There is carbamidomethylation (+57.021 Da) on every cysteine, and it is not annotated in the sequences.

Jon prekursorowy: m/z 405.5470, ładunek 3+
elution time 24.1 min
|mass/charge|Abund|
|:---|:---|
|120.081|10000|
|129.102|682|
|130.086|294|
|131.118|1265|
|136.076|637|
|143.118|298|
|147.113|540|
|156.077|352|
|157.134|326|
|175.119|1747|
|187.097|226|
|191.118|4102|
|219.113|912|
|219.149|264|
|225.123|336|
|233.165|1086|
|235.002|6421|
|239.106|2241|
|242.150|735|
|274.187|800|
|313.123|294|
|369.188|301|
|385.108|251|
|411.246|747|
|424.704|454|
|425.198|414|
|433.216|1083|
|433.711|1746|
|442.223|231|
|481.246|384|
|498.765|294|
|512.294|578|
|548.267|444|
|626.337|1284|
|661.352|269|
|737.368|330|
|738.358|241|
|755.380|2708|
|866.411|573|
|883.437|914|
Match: AFLQENTHVR
Conf.: 99%
Monoisotopic mass: 1213.6204 Da
Measured neutral mass: 1213.619 Da
Fragment ions: 175.12 -> y1, 274.19 -> y2, 411.25 -> y3, 512.29 -> y4, 626.34 -> y5, 755.38 -> y6, 883.44 -> y7, 442.22 -> y7++, 498.77 -> y8++, 219.11 -> b2, 737.37 -> y6-H2O, 738.36 -> y6-NH3, 369.19 -> y6-H2O++, 866.41 -> y7-NH3, 433.22 -> y7-H2O++, 433.71 -> y7-NH3++, 191.12 -> a2, 242.15 -> int(LQ), 120.08 -> imm(F)

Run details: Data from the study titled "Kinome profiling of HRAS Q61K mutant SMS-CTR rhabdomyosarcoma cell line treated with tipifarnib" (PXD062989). Organism of origin: Homo sapiens. Digestion enzyme: trypsin. Spectra from Q Exactive HF, fragmentation method HCD.